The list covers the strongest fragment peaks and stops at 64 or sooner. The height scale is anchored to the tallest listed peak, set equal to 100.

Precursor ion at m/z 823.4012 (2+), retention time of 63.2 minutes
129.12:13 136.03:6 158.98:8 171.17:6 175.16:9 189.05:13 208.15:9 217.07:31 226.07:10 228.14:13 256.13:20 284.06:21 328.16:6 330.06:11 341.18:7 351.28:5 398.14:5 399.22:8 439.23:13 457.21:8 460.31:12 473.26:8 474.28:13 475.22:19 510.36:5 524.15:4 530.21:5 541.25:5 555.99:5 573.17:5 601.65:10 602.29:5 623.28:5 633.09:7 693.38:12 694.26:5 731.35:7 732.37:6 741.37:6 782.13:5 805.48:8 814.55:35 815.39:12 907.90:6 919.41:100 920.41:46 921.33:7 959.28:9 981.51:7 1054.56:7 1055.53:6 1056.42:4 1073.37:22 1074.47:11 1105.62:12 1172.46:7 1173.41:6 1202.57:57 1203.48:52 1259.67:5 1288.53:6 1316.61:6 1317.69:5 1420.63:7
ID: SELNPWPEYINQR, 99%
Mods: none
Molecular formula: C74H108N20O23
Calculated mass: 1644.7896 Da
Error: -1.1 ppm
Explained intensity: 55%
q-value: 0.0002
Measured neutral mass: 1644.788 Da
Order not shown by the fragments: S1-E2, P7-E8, I10-Q12
Explained peaks:
136.03 → imm. Y
158.98 → imm. W
175.16 → y1
189.05 → a2
217.07 → b2
330.06 → b3
399.22 → y3-H2O
460.31 → y7^2
524.15 → b5-NH3
530.21 → y4
541.25 → b5
601.65 → y9^2
693.38 → y5
694.26 → y5 iso1
814.55 → precursor-H2O^2
919.41 → y7
920.41 → y7 iso1
1105.62 → y8
1202.57 → y9
1203.48 → y9 iso1
1316.61 → y10
1317.69 → y10 iso1

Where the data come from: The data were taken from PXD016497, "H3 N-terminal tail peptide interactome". Sampled organism(s): Xenopus laevis. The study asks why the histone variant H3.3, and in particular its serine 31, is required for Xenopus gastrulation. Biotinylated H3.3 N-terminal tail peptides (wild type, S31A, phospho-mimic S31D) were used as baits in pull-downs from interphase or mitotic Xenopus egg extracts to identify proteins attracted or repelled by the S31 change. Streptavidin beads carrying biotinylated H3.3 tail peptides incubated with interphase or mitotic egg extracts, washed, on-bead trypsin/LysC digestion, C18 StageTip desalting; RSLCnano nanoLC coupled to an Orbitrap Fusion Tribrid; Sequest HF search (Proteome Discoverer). Digestion enzyme: trypsin. Fragmentation used: HCD. Low-resolution MS/MS; allow 0.5 m/z on fragment masses.